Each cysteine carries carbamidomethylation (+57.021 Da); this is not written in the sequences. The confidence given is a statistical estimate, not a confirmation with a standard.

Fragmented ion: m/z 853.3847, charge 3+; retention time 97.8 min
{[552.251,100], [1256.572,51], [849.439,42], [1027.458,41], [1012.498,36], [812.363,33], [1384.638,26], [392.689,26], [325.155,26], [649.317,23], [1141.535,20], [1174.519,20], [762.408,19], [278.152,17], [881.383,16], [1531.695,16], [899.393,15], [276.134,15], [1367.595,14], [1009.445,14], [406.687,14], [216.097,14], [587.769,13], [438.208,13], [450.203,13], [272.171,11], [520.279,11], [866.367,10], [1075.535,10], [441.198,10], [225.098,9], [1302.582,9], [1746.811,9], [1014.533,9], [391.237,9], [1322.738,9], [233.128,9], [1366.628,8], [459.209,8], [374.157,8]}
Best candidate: HSVNNPYSQFQDEYSLEEIMK (confidence 99%)
Theoretical neutral mass: 2557.1431 Da
Precursor error: -4.2 ppm
Intensity explained: 84%
Bonds covered: 16 of 20
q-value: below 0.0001
Protein: Sterol carrier protein 2 (Scp2, G3GW11)
Location: 191-211
Taxon: Cricetulus griseus
Assignments:
{[552.251,100] <b5>, [1256.572,51] <y10>, [849.439,42] <y7>, [1027.458,41] <b9>, [1012.498,36] <y8>, [812.363,33] <b7>, [1384.638,26] <y11>, [392.689,26] <unassigned>, [325.155,26] <b6++>, [649.317,23] <unassigned>, [1141.535,20] <y9>, [1174.519,20] <b10>, [762.408,19] <y6>, [278.152,17] <y2>, [881.383,16] <b8-H2O>, [1531.695,16] <y12>, [899.393,15] <b8>, [276.134,15] <internal QF>, [1367.595,14] <y11-NH3>, [1009.445,14] <b9-H2O>, [406.687,14] <b7++>, [216.097,14] <internal SQ>, [587.769,13] <b10++>, [438.208,13] <b4>, [450.203,13] <b8++>, [272.171,11] <unassigned>, [520.279,11] <y4>, [866.367,10] <unassigned>, [1075.535,10] <unassigned>, [441.198,10] <b8-H2O++>, [225.098,9] <b2>, [1302.582,9] <b11>, [1746.811,9] <unassigned>, [1014.533,9] <unassigned>, [391.237,9] <y3>, [1322.738,9] <unassigned>, [233.128,9] <unassigned>, [1366.628,8] <y11-H2O>, [459.209,8] <internal SLEE>, [374.157,8] <unassigned>}

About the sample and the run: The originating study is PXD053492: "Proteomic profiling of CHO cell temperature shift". Species sampled: Cricetulus griseus. The sample: strain: CHO-K1 (monoclonal antibody producing); material: cells; medium: SFM-II; treatment: temperature shift to 31 °C. Enzyme: trypsin. Instrument: Orbitrap Eclipse, HCD.